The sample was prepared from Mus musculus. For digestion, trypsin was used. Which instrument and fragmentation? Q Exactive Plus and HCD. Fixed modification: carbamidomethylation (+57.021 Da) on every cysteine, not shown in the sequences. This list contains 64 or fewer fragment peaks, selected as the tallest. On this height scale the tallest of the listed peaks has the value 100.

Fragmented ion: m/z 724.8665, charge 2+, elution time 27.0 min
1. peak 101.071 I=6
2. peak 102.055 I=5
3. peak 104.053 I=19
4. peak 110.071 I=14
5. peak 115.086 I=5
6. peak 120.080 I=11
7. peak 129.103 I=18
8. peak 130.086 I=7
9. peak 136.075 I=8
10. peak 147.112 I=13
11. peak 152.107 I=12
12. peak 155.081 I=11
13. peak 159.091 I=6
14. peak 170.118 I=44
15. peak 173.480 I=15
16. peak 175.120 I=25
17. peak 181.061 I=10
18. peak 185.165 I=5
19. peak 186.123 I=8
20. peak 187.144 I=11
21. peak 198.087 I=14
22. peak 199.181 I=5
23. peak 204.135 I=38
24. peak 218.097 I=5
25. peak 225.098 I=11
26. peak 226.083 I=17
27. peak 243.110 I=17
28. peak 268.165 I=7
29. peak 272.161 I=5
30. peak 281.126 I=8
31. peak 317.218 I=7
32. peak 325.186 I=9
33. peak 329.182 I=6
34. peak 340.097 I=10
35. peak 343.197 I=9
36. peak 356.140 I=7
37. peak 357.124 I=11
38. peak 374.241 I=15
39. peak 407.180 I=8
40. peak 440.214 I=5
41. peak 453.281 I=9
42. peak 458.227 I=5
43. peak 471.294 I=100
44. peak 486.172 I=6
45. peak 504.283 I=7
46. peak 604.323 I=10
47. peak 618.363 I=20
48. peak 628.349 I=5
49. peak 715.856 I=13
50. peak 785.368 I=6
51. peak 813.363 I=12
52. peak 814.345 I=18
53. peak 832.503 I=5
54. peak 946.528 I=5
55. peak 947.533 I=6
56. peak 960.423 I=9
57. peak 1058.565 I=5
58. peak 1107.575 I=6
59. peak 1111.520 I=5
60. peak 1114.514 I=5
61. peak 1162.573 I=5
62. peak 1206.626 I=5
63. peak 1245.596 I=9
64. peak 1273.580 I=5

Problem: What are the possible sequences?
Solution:
- QNMENK(hib)FPGLGK [strong, 90%]

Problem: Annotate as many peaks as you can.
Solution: {"147.11": "y1", "204.14": "y2", "317.22": "y3", "374.24": "y4", "471.29": "y5", "618.36": "y6", "832.50": "y7", "946.53": "y8", "1206.63": "y10", "243.11": "b2", "1245.60": "b10", "129.10": "y1-H2O", "130.09": "y1-NH3", "186.12": "y2-H2O", "1058.57": "y9-NH3", "225.10": "b2-H2O", "226.08": "b2-NH3", "356.14": "b3-H2O", "357.12": "b3-NH3", "486.17": "b4-NH3", "813.36": "b6-H2O", "814.35": "b6-NH3", "407.18": "b6-H2O++", "960.42": "b7-H2O", "1114.51": "b9-H2O", "101.07": "a1", "715.86": "precursor-H2O++", "155.08": "int PG", "268.17": "int PGL", "325.19": "int PGLG", "329.18": "int NK(hib)", "440.21": "int ENK(hib)-H2O", "458.23": "int ENK(hib)", "102.06": "immonium E", "104.05": "immonium M", "120.08": "immonium F", "947.53": "y8 isotope"}

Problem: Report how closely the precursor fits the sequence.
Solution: Using the theoretical m/z of 724.8638, one obtains an error of +3.8 ppm.

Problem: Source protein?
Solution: Inositol polyphosphate 1-phosphatase (Inpp1, P49442), residues 63 to 74.